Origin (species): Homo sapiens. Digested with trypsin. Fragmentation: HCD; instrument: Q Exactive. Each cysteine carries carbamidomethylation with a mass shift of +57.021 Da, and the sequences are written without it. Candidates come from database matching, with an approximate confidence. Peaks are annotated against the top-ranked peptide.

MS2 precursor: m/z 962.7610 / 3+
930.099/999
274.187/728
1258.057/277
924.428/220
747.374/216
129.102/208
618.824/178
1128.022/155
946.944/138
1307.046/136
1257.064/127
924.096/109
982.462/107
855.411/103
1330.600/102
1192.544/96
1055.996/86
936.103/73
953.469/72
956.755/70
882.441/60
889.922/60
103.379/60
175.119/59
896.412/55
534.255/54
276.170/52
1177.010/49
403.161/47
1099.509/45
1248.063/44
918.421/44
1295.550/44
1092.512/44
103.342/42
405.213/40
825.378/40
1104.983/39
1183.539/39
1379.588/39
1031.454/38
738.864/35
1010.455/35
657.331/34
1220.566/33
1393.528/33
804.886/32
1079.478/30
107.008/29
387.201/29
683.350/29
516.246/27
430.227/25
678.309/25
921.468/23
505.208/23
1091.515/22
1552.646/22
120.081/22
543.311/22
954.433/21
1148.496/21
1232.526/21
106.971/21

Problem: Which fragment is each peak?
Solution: 175.119 [y1] | 274.187 [y2] | 657.331 [y7] | 882.441 [y9] | 618.824 [y12^2] | 683.350 [y13^2] | 747.374 [y14^2] | 804.886 [y15^2] | 855.411 [y16^2] | 1031.454 [y19^2] | 1104.983 [y20^2] | 1148.496 [y21^2] | 1177.010 [y22^2] | 1379.588 [y25^2] | 276.170 [b2] | 405.213 [b3] | 534.255 [b4] | 678.309 [b6] | 825.378 [b7] | 896.412 [b8] | 1010.455 [b9] | 1393.528 [b12] | 1307.046 [b24^2] | 738.864 [y14-NH3^2] | 889.922 [y17-H3PO4^2] | 946.944 [y18-H3PO4^2] | 982.462 [y19-H3PO4^2] | 1055.996 [y20-H3PO4^2] | 1099.509 [y21-H3PO4^2] | 1128.022 [y22-H3PO4^2] | 1192.544 [y23-H3PO4^2] | 1232.526 [y23-H2O^2] | 1257.064 [y24-H3PO4^2] | 1330.600 [y25-H3PO4^2] | 387.201 [b3-H2O] | 516.246 [b4-H2O] | 1079.478 [b10-H3PO4] | 1295.550 [b12-H3PO4] | 1552.646 [b14-H3PO4] | 1258.057 [b24-H3PO4^2] | 930.099 [p-H3PO4^3] | 956.755 [p-H2O^3] | 120.081 [imm. F]

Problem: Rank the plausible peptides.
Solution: KFEEGSFANS[+79.9663]TDQEPTRPQPGGGDVR
Match confidence: 0.98

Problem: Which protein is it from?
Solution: Xin actin-binding repeat-containing protein 1 (XIRP1, Q702N8), residues 129 to 154.

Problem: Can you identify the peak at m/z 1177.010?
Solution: The signal at m/z 1177.010 corresponds to y22^2, namely the last 22 residues (GSFANSTDQEPTRPQPGGGDVR), charge 2+.